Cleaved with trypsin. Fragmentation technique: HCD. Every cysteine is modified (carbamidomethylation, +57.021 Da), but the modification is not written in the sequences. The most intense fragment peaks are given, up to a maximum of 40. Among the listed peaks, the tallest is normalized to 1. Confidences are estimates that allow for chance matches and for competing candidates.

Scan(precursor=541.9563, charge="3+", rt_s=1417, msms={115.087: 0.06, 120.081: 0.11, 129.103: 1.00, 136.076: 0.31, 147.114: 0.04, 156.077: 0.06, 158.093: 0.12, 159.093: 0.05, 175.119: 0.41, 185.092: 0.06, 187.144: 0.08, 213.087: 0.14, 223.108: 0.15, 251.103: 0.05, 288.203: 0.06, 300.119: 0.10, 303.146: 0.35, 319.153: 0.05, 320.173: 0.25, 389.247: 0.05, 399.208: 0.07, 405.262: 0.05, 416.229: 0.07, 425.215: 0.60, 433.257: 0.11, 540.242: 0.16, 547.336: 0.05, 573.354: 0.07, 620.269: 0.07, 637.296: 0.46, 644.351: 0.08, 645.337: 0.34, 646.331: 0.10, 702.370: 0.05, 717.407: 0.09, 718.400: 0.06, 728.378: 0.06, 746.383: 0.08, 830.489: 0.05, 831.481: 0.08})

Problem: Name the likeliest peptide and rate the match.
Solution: YRLPN[Deamidated]TLKPDSYR
Estimated confidence: 0.99

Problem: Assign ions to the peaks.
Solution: 136.08: immonium Y, 158.09: y(1)-17, 175.12: y(1), 185.09: internal PN[Deamidated]-28, 213.09: internal PN[Deamidated], 223.11: internal SY-28, 251.10: internal SY, 300.12: internal PDS, 303.15: b(2)-17, 319.15: y(5)^2+, 320.17: b(2), 405.26: a(3), 416.23: b(3)-17, 425.22: y(3), 433.26: b(3), 540.24: y(4), 620.27: y(5)-17, 637.30: y(5), 645.34: b(5), 728.38: b(6)-18, 746.38: b(6)

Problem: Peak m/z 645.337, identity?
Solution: mz=645.337; ion=b(5); description=the first 5 residues (YRLPN), charge 1+